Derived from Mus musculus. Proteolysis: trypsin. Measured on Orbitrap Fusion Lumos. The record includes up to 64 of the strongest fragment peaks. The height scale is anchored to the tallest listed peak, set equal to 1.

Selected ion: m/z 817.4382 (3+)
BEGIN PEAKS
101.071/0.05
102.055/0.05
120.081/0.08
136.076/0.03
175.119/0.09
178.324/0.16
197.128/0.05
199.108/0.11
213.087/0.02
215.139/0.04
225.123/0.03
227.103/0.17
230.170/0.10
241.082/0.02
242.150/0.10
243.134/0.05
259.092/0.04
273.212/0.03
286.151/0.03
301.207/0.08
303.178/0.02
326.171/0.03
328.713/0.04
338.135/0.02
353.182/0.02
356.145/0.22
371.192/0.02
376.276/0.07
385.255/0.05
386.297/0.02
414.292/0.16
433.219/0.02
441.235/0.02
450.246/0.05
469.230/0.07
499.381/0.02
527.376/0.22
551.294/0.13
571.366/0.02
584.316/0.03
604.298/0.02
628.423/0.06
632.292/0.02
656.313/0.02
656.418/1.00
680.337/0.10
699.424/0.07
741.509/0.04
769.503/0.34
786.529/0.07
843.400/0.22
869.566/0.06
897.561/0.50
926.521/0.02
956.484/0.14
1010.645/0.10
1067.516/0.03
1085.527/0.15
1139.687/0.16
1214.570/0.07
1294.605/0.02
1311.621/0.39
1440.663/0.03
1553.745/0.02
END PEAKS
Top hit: (+229.16)-ALLELQLEPEELYQ(+0.98)TFQR [50%]; else (+229.16)-ALLELQLEPEEIYQ(+0.98)TFQR [50%]
Measured neutral mass: 2449.293 Da
Peak labels (top candidate): 101.071 (Q immonium) | 102.055 (E immonium) | 120.081 (F immonium) | 136.076 (Y immonium) | 175.119 (y1) | 199.108 (int(EP-CO)) | 215.139 (int(LE-CO)) | 225.123 (int(LE-H2O)) | 227.103 (int(EP)) | 230.170 (tag ion) | 241.082 (int(EE-H2O)) | 242.150 (int(LQ)) | 243.134 (int(LE)) | 259.092 (int(EE)) | 273.212 (a1) | 286.151 (y2-NH3) | 301.207 (b1) | 303.178 (y2) | 338.135 (int(EPE-H2O)) | 353.182 (int(ELQ-H2O)) | 356.145 (int(EPE)) | 371.192 (int(ELQ)) | 386.297 (a2) | 414.292 (b2) | 433.219 (y3-NH3) | 450.246 (y3) | 469.230 (int(LEPE)) | 499.381 (a3) | 527.376 (b3) | 551.294 (y4) | 628.423 (a4) | 632.292 (int(PEELY)) | 656.313 (y10(2+)) | 656.418 (b4) | 680.337 (y5) | 741.509 (a5) | 769.503 (b5) | 843.400 (y6) | 869.566 (a6) | 897.561 (b6) | 956.484 (y7) | 1010.645 (b7) | 1067.516 (y8-H2O) | 1085.527 (y8) | 1139.687 (b8) | 1214.570 (y9) | 1294.605 (y10-NH3) | 1311.621 (y10) | 1440.663 (y11) | 1553.745 (y12)